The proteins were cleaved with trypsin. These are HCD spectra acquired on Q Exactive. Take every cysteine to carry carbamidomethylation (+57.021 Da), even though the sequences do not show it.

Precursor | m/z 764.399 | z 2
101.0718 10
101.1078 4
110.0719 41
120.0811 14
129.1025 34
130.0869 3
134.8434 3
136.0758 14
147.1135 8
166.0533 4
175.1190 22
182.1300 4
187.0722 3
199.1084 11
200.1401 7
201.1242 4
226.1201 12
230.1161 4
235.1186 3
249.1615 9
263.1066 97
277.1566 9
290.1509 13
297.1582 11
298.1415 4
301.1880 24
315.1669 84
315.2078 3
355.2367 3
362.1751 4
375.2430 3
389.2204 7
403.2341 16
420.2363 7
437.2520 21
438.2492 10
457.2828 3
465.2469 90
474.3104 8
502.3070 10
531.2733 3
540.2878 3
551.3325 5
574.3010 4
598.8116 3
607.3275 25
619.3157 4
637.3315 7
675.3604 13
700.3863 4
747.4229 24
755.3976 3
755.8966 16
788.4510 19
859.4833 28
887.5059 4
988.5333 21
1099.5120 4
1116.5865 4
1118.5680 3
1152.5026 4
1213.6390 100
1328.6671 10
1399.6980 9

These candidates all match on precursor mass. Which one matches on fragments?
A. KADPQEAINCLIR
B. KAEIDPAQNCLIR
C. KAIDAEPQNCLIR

Option A, KADPQEAINCLIR. For the b and y ions, the match counts are 13 for A, 5 for B and 5 for C.

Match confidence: 99%
Ion assignments:
| m/z | ion |
|---|---|
| 175.1190 | y1 |
| 675.3604 | y5 |
| 788.4510 | y6 |
| 859.4833 | y7 |
| 988.5333 | y8 |
| 1116.5865 | y9 |
| 1213.6390 | y10 |
| 607.3275 | y10^2 |
| 1328.6671 | y11 |
| 1399.6980 | y12 |
| 200.1401 | b2 |
| 315.1669 | b3 |
| 540.2878 | b5 |
| 598.8116 | y10-NH3^2 |
| 182.1300 | b2-H2O |
| 297.1582 | b3-H2O |
| 298.1415 | b3-NH3 |
| 362.1751 | b7-NH3^2 |
| 101.1078 | a1 |
| 755.3976 | parent-H2O^2 |
| 755.8966 | parent-NH3^2 |
| 187.0722 | internal-AD |
| 226.1201 | internal-PQ |
| 101.0718 | immonium Q |